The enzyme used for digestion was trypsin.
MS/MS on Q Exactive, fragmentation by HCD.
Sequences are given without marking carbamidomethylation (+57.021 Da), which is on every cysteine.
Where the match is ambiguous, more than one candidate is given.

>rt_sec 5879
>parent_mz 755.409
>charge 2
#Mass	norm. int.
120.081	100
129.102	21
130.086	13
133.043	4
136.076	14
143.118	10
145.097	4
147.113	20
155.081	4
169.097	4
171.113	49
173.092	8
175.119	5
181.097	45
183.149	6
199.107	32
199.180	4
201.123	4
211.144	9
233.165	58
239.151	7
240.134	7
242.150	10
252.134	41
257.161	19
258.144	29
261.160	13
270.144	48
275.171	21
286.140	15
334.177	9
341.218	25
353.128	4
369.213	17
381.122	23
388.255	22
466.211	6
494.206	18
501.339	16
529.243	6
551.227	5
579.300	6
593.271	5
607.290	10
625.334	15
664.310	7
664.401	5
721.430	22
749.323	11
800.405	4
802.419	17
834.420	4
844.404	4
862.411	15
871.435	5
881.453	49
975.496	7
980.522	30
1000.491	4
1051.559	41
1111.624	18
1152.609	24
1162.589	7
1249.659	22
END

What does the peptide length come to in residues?
Peptide length = 13 residues.

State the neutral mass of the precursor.
By the relation M = (m/z − 1.00728) × 2, M is 1508.803 Da.

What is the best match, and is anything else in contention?
1) FLPTAVCGYLIQK (prob. 99%)

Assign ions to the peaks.
F immonium = 120.08, a2 = 233.17, y7 = 881.45, int(AV) = 171.11, int(PTA) = 270.14, int(PT-H2O) = 181.10, int(PTA-H2O) = 252.13, y9 = 1051.56, int(PT) = 199.11, y8 = 980.52, y2-NH3 = 258.14, y10 = 1152.61, int(CGY) = 381.12, y6 = 721.43, y11 = 1249.66, y3 = 388.26, y2 = 275.17, y1-H2O = 129.10, y1 = 147.11, y2-H2O = 257.16, int(CGYL) = 494.21, int(PTAV) = 369.21, y4 = 501.34, y11^2 = 625.33, Y immonium = 136.08, b2 = 261.16, y1-NH3 = 130.09, int(AV-CO) = 143.12, int(IQ) = 242.15, int(LP) = 211.14, int(GYL) = 334.18, int(TA) = 173.09, int(LP-CO) = 183.15, int(PTAVC) = 529.24, y5 = 664.40, C(cam) immonium = 133.04, int(TA-CO) = 145.10, int(TA-H2O) = 155.08

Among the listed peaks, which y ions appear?
y1, y2, y3, y4, y5, y6, y7, y8, y9, y10 and y11.

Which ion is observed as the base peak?
m/z 120.081 represents F immonium, namely the immonium ion of phenylalanine.